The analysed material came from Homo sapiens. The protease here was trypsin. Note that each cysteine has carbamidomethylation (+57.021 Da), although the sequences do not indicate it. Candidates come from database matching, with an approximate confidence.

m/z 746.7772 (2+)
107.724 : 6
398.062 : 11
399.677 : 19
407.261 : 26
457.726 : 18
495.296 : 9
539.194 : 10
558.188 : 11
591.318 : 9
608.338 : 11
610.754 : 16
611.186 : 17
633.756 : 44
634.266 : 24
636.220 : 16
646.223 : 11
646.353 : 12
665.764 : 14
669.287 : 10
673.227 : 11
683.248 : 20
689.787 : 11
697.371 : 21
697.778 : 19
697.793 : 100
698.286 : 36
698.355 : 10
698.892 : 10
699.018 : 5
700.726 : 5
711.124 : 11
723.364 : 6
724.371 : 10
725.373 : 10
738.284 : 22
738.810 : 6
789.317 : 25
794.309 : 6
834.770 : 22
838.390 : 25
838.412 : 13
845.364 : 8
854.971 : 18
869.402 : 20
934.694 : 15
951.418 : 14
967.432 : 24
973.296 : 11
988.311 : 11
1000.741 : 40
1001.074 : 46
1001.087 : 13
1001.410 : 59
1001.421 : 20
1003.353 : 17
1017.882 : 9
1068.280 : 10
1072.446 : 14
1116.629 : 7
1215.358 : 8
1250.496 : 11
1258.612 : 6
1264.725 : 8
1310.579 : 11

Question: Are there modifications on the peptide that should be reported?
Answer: Yes, list phosphorylation on S4.

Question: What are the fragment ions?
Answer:
- y3 +FLK, 407.261
- y5 +NS, 608.338
- y6 +D, 723.364
- y7 +D, 838.390
- y8 +E, 967.432
- y11-H3PO4^2, 633.756
- b10-H3PO4, 988.311
- b10-H2O, 1068.280

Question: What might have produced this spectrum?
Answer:
1. GADS[Phospho]DEDDNSFLK, 99%

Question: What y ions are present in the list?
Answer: y3, y5, y6, y7 and y8.